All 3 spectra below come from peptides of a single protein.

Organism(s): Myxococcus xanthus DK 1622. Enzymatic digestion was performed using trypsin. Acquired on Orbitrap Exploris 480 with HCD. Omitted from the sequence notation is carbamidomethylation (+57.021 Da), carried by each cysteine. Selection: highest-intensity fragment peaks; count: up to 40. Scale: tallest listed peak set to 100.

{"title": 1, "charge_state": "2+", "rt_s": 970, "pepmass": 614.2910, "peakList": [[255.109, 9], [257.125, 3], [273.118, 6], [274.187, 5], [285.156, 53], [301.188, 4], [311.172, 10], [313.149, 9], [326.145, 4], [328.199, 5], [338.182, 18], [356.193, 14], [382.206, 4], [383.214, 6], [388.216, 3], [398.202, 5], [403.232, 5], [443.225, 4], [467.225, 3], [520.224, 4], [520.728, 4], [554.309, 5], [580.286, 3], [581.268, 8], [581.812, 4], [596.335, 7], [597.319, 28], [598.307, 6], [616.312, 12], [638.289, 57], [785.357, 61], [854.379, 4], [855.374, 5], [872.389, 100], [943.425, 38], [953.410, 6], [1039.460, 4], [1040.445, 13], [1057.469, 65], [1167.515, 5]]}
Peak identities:
ion	m/z
y7	872.389
y9	1057.469
y6	785.357
y5	638.289
b3	285.156
y8	943.425
y2	338.182
b4	356.193
y9-17	1040.445
internal NAS-18	255.109
y4	581.268
internal NAS	273.118
a4	328.199
y9-17^2	520.728
y7-18	854.379
y9-18	1039.460
b5	443.225
y3	467.225
Peptide call: AVNASFGNEYR
Chance of being right: 99%

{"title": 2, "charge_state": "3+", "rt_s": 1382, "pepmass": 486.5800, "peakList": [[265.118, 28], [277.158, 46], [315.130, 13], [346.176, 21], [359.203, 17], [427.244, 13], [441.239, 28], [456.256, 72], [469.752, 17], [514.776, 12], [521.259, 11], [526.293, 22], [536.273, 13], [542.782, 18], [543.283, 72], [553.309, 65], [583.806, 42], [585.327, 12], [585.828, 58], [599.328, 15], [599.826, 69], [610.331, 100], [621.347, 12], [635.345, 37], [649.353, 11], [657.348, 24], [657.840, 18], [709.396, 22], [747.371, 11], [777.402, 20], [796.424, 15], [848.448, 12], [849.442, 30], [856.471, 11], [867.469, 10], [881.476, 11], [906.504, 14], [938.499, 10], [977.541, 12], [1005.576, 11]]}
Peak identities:
ion	m/z
y11^2	583.806
y8-18	849.442
y12^2	657.348
y10^2	526.293
y9^2	469.752
y7	796.424
y6	649.353
y5	521.259
y8	867.469
y9	938.499
Peptide call: GSFDLAAFKGESTK
Chance of being right: 99%
Likely interfering peptide: TADQAIFVGPPPSR (3+, m/z 485.92): y3 359.203, y4 456.256, y5 553.309, y6 610.331, b7 747.371, y8 856.471

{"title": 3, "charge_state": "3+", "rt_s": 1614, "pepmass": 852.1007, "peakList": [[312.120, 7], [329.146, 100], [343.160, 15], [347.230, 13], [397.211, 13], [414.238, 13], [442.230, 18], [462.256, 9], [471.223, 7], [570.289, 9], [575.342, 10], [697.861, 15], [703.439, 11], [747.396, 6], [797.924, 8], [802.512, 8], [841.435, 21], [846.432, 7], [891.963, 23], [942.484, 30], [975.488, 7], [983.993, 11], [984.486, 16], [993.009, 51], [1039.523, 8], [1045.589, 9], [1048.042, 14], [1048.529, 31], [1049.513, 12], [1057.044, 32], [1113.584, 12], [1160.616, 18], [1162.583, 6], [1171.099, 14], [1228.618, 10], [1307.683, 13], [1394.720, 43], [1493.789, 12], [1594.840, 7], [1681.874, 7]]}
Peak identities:
ion	m/z
b3	329.146
y18^2	993.009
y12	1394.720
y19^2	1057.044
y19-17^2	1048.529
y17^2	942.484
y16^2	891.963
y15^2	841.435
b4	442.230
y10	1160.616
y18-17^2	984.486
internal NDL	343.160
y12^2	697.861
y19-18^2	1048.042
y21^2	1171.099
a4	414.238
y3	347.230
y11	1307.683
y13	1493.789
y20^2	1113.584
y18-18^2	983.993
y6	703.439
y5	575.342
y9	1045.589
b5	570.289
y4	462.256
y7	802.512
y14^2	797.924
precursor-17^3	846.432
b3-17	312.120
y15	1681.874
y14	1594.840
internal NDLQ	471.223
y21-17^2	1162.583
y13^2	747.396
Peptide call: VNDLQTTTSTVSFDQDVKLDSLK
Chance of being right: 99%

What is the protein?
Peptidase, S8A (Subtilisin) subfamily (MXAN_0653, Q1DEK2).

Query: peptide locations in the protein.
VNDLQTTTSTVSFDQDVKLDSLK (185-207), GSFDLAAFKGESTK (247-260), AVNASFGNEYR (432-442).

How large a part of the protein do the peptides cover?
Coverage = 48/611 residues = 8%.